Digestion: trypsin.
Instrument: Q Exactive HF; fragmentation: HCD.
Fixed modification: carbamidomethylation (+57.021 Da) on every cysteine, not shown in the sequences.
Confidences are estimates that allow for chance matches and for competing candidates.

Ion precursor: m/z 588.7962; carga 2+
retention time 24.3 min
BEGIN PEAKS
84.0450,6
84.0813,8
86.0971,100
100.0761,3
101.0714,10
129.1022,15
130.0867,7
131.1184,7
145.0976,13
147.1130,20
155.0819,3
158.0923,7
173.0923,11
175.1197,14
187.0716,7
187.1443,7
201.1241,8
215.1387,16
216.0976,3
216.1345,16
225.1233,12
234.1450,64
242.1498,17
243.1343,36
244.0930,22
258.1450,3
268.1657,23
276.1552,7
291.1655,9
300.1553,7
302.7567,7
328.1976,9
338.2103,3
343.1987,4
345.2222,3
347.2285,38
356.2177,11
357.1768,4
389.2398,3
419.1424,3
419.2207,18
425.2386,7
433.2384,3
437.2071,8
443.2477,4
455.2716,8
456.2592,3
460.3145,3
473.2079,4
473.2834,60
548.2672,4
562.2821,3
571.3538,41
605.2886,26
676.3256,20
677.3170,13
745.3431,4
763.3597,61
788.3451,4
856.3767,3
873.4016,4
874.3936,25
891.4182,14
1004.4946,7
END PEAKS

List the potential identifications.
ATIQSAGEGAGSK (prob. 99%)

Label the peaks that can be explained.
86.0971 [imm. L/I]; 234.1450 [y2]; 763.3597 [y9]; 605.2886 [y7]; 874.3936 [y10-NH3]; 268.1657 [b3-H2O]; 244.0930 [internal-GEG]; 147.1130 [y1]; 676.3256 [y8]; 419.2207 [y5]; 242.1498 [internal-IQ]; 216.1345 [y2-H2O]; 215.1387 [internal-TI]; 129.1022 [y1-H2O]; 891.4182 [y10]; 145.0976 [a2]; 173.0923 [b2]; 101.0714 [imm. Q]; 291.1655 [y3]; 437.2071 [y10-H2O²⁺]; 84.0813 [imm. K-NH3]; 130.0867 [y1-NH3]; 187.0716 [internal-GE]; 1004.4946 [y11]; 187.1443 [internal-TI-CO]; 84.0450 [imm. E-H2O]; 343.1987 [internal-TIQ]; 873.4016 [y10-H2O]; 745.3431 [y9-H2O]; 548.2672 [y6]; 155.0819 [b2-H2O]; 216.0976 [internal-QS]